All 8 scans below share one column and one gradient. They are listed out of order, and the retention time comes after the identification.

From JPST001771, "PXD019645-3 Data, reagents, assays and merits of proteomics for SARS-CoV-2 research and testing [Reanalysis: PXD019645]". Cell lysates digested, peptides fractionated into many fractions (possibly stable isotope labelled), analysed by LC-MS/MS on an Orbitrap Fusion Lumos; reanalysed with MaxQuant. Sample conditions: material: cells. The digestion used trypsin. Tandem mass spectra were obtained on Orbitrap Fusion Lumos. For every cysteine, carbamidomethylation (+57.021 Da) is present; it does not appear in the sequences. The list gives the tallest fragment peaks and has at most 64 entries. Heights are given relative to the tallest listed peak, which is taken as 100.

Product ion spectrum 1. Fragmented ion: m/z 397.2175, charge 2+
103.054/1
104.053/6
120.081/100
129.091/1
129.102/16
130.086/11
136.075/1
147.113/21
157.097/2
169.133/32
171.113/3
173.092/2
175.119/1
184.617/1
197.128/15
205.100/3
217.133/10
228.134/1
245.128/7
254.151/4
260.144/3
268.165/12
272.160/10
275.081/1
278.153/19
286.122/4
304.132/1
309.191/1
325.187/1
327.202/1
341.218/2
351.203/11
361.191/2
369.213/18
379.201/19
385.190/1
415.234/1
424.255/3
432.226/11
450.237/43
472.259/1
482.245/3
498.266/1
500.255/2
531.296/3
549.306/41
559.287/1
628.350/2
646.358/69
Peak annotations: 120.081 is immonium F | 646.358 is y6 | 450.237 is y4 | 549.306 is y5 | 169.133 is internal PV-CO | 147.113 is y1 | 379.201 is y3 | 278.153 is y2 | 369.213 is internal PVAT | 129.102 is y1-H2O | 197.128 is internal PV | 268.165 is internal PVA | 130.086 is y1-NH3 | 432.226 is y4-H2O | 272.160 is internal VAT | 217.133 is a2 | 245.128 is b2 | 104.053 is immonium M | 254.151 is internal VAT-H2O | 286.122 is internal ATM-H2O | 260.144 is y2-H2O | 531.296 is y5-H2O | 171.113 is internal VA | 500.255 is internal PVATM | 628.350 is y6-H2O | 361.191 is y3-H2O | 173.092 is internal AT | 304.132 is internal ATM | 498.266 is b5-H2O | 415.234 is b4
Peptide call: FPVATMK (prob. 0.99)
tR = 7.1 min

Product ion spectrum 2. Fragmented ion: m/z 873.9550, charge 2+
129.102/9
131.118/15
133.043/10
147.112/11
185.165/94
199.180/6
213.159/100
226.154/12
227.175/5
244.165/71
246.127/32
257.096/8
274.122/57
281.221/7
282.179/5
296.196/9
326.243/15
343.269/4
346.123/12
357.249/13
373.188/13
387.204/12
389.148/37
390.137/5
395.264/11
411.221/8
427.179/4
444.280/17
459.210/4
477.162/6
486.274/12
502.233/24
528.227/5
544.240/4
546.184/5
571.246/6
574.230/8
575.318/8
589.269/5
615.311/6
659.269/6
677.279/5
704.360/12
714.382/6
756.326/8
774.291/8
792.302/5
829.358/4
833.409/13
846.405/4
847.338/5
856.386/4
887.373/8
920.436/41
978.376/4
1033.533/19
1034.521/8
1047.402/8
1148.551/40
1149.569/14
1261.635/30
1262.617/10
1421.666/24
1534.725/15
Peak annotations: 213.159 is b2 | 185.165 is a2 | 244.165 is y2 | 274.122 is internal IC | 920.436 is y8 | 1148.551 is y10 | 389.148 is internal CLD | 246.127 is internal IC-CO | 1261.635 is y11 | 1421.666 is y12 | 502.233 is internal ICLD | 1033.533 is y9 | 444.280 is y4 | 1534.725 is y13 | 326.243 is b3 | 833.409 is y7 | 357.249 is y3 | 346.123 is internal SEE | 704.360 is y6 | 486.274 is b4 | 387.204 is internal IIC | 226.154 is y2-H2O | 147.112 is y1 | 133.043 is immonium C(cam) | 129.102 is y1-H2O | 575.318 is y5 | 477.162 is internal SEEM | 714.382 is b6 | 199.180 is internal II-CO | 227.175 is internal II | 459.210 is internal LSEE
Peptide call: VIICLDLSEEMSLPK (prob. 0.98)
tR = 15.4 min

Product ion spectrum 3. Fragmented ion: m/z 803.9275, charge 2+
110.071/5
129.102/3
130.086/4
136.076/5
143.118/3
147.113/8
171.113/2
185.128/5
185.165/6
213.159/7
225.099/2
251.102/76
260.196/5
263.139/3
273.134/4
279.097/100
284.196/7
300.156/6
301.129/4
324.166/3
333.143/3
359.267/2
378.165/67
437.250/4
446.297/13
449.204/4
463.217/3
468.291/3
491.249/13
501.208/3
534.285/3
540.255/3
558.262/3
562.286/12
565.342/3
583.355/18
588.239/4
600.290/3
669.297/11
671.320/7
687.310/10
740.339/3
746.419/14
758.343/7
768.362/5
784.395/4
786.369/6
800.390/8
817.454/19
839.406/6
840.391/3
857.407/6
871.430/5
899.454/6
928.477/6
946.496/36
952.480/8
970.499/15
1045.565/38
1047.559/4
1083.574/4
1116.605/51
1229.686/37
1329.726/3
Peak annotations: 279.097 is b2 | 251.102 is a2 | 378.165 is b3 | 1116.605 is y10 | 1045.565 is y9 | 1229.686 is y11 | 946.496 is y8 | 817.454 is y7 | 583.355 is y5 | 746.419 is y6 | 446.297 is y4 | 491.249 is b4 | 562.286 is b5 | 147.113 is y1 | 213.159 is internal VL | 284.196 is internal VLA | 185.165 is internal VL-CO | 300.156 is internal AVE | 110.071 is immonium H | 136.076 is immonium Y | 185.128 is internal LA | 260.196 is y2 | 130.086 is y1-NH3 | 273.134 is internal YH-CO | 301.129 is internal YH | 437.250 is internal HSVI | 143.118 is internal AV-CO | 129.102 is y1-H2O | 324.166 is internal HSV | 463.217 is internal VEAY | 501.208 is internal EAYH | 263.139 is internal YV | 565.342 is y5-H2O | 171.113 is internal AV | 225.099 is internal HS | 359.267 is y3
Peptide call: DYVLAVEAYHSVIK (prob. 0.99)
tR = 12.3 min

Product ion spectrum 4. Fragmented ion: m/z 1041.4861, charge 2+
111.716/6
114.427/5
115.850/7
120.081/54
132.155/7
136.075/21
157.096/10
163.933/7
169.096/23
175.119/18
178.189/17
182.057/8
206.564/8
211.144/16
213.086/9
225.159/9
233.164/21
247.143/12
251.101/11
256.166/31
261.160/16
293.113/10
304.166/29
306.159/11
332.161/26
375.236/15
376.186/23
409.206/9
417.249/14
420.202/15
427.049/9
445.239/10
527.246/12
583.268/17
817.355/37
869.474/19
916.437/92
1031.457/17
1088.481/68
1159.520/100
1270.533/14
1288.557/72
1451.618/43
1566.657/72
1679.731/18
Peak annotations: 1159.520 is y10 | 916.437 is y7 | 1288.557 is y11 | 1566.657 is y13 | 1088.481 is y9 | 120.081 is immonium F | 1451.618 is y12 | 817.355 is y6 | 256.166 is b3 | 304.166 is internal GVF | 376.186 is internal FLD | 136.075 is immonium Y | 233.164 is internal FL-CO | 175.119 is y1 | 1679.731 is y14 | 1031.457 is y8 | 583.268 is y4 | 261.160 is internal FL | 420.202 is y3 | 1270.533 is y11-H2O | 417.249 is internal GVFL | 247.143 is internal VF | 306.159 is y2 | 293.113 is internal YE | 157.096 is b2
Peptide call: VGVFLDYEAGDVSFYNMR (prob. 0.99)
tR = 15.5 min

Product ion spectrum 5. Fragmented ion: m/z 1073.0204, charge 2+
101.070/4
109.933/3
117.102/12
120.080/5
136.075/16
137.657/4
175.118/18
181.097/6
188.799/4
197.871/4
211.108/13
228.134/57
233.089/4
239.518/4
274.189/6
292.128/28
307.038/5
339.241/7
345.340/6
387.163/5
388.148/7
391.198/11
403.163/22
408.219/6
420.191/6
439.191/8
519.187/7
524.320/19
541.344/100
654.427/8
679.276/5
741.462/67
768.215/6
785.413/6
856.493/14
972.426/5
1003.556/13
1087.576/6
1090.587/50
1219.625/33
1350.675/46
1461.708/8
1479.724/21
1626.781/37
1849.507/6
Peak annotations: 541.344 is y5 | 741.462 is y7 | 228.134 is b2 | 1090.587 is y10 | 1350.675 is y12 | 1626.781 is y14 | 1219.625 is y11 | 292.128 is internal QY | 1479.724 is y13 | 524.320 is y5-NH3 | 175.118 is y1 | 136.075 is immonium Y | 856.493 is y8 | 211.108 is b2-NH3 | 1003.556 is y9 | 391.198 is b3 | 654.427 is y6 | 1461.708 is y13-H2O | 274.189 is y2 | 120.080 is immonium F | 101.070 is immonium Q
Peptide call: VQYQFEMESFDSIPGLVR (prob. 0.99)
tR = 15.7 min

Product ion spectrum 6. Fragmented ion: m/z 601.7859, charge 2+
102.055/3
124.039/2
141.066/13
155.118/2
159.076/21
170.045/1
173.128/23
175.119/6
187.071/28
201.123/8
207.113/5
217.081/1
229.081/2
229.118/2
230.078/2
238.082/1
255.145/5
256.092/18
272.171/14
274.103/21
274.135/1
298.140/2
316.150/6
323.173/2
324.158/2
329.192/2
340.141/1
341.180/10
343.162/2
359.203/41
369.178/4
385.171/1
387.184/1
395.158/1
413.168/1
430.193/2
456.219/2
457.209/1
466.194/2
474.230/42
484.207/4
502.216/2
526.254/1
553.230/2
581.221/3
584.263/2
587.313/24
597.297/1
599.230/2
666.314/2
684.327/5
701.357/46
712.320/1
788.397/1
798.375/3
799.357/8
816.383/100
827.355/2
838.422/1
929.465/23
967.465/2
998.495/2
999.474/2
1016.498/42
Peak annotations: 816.383 is y7 | 701.357 is y6 | 1016.498 is y9 | 474.230 is y4 | 359.203 is y3 | 187.071 is b2 | 587.313 is y5 | 929.465 is y8 | 173.128 is internal SL-CO | 159.076 is a2 | 274.103 is b3 | 256.092 is b3-H2O | 272.171 is y2 | 201.123 is internal SL | 799.357 is y7-NH3 | 316.150 is internal SLD | 175.119 is y1 | 255.145 is y2-NH3 | 684.327 is y6-NH3 | 369.178 is b4-H2O | 484.207 is b5-H2O | 102.055 is immonium E | 798.375 is y7-H2O | 343.162 is internal LDN | 999.474 is y9-NH3 | 998.495 is y9-H2O | 456.219 is y4-H2O | 599.230 is b6-NH3 | 430.193 is internal SLDN | 230.078 is internal DN | 229.118 is internal LD | 502.216 is b5 | 298.140 is internal SLD-H2O | 712.320 is b7-NH3 | 217.081 is internal ES | 387.184 is b4
Peptide call: GESLDNLDSPR (prob. 0.99)
tR = 7.0 min

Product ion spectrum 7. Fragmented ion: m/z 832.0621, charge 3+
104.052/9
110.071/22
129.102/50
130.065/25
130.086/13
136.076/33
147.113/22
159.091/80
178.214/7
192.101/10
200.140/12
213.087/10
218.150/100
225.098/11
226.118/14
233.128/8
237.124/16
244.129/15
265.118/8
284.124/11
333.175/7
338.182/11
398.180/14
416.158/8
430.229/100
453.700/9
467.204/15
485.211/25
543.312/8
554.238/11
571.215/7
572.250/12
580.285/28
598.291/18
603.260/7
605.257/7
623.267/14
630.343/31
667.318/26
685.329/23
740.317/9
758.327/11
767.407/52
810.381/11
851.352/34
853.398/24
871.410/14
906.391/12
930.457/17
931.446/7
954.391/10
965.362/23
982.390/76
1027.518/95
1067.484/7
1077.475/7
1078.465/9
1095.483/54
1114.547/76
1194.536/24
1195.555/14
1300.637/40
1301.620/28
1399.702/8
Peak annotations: 218.150 is y2 | 430.229 is y4 | 1027.518 is y9 | 159.091 is immonium W | 982.390 is b9 | 1114.547 is y10 | 1095.483 is b10 | 767.407 is y7 | 129.102 is y1-H2O | 1300.637 is y11 | 851.352 is b8 | 136.076 is immonium Y | 630.343 is y6 | 485.211 is internal SPYH | 1194.536 is b11 | 965.362 is b9-NH3 | 110.071 is immonium H | 147.113 is y1 | 930.457 is y8 | 237.124 is a2 | 244.129 is internal DK | 623.267 is b5 | 398.180 is internal PYH | 130.086 is y1-NH3 | 200.140 is y2-H2O | 284.124 is internal PDA | 338.182 is internal HSI | 225.098 is internal HS | 954.391 is a9 | 213.087 is internal PD | 104.052 is immonium M | 1078.465 is b10-NH3 | 265.118 is b2 | 543.312 is y5 | 1399.702 is y12 | 333.175 is y3 | 1077.475 is b10-H2O | 1067.484 is a10 | 605.257 is b5-H2O
Peptide call: YTDKDNGGMLVWSPYHSIPDAK (prob. 0.99)
tR = 10.6 min

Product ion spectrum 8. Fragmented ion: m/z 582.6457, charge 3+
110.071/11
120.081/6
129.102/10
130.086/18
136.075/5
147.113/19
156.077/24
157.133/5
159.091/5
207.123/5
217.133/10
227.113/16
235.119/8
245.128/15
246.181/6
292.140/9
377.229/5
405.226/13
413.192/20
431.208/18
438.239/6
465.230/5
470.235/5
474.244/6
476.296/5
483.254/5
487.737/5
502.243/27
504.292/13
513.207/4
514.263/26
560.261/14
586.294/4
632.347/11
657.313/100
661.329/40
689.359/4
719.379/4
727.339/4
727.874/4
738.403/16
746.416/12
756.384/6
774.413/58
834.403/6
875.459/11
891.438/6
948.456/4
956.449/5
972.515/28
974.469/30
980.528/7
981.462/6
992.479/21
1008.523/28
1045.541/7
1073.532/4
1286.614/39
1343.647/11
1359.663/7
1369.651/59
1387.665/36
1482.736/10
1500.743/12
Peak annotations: 1369.651 is b11-H2O | 774.413 is b6 | 661.329 is b5 | 1286.614 is b10 | 1387.665 is b11 | 1008.523 is b8 | 972.515 is y8 | 514.263 is b4 | 147.113 is y1 | 130.086 is y1-NH3 | 738.403 is y6 | 746.416 is a6 | 1500.743 is b12 | 875.459 is y7 | 110.071 is immonium H | 129.102 is y1-H2O | 1482.736 is b12-H2O | 235.119 is internal PH | 1359.663 is a11 | 980.528 is a8 | 246.181 is y2 | 120.081 is immonium F | 438.239 is y7^2+ | 136.075 is immonium Y | 207.123 is internal PH-CO | 586.294 is b9^2+ | 513.207 is internal PHYD | 727.339 is internal PHYDTL
Peptide call: ERIDFLPHYDTLVK (prob. 0.98)
tR = 10.9 min